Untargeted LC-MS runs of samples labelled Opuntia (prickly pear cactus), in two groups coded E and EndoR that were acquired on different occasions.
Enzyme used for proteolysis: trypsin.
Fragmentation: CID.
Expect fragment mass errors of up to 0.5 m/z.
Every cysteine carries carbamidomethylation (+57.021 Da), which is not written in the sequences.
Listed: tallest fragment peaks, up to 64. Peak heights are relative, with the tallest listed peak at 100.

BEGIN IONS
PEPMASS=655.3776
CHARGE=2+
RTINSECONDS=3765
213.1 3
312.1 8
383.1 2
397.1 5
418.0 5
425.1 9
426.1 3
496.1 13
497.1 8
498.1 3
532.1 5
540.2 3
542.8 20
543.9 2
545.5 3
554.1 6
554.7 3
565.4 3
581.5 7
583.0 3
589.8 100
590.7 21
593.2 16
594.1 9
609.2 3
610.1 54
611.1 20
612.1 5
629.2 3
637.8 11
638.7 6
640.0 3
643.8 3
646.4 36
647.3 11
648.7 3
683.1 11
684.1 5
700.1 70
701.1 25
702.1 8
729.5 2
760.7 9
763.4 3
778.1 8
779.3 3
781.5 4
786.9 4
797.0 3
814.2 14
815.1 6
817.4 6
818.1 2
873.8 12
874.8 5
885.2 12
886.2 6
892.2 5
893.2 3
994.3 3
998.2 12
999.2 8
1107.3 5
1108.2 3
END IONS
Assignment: VLVIANPANTNAL [confident, 99%]
Formula: C58H100N16O18
Mass error: +0.4 ppm
Backbone bonds with an ion: 8 of 12
Residues the ladder does not order: V1-L2, P7-A8, T10-N11, A12-L13
Peak annotations: y4+ at 418.0; y5+ at 532.1; y7+ at 700.1; y8+ at 814.2; y9+ at 885.2; y10+ at 998.2; b2+ at 213.1; b3+ at 312.1; b4+ at 425.1; b5+ at 496.1; b6+ at 610.1; b8+ at 778.1; b9+ at 892.2; b11+ at 1107.3; y7-NH3+ at 683.1; b6-NH3+ at 593.2; a4+ at 397.1; prec-H2O++ at 646.4; b4+ 13C at 426.1; b6+ 13C at 611.1; y7-NH3+ 13C at 684.1; y7+ 13C at 701.1; b8+ 13C at 779.3; y8+ 13C at 815.1; y9+ 13C at 886.2; b9+ 13C at 893.2; y10+ 13C at 999.2; b11+ 13C at 1108.2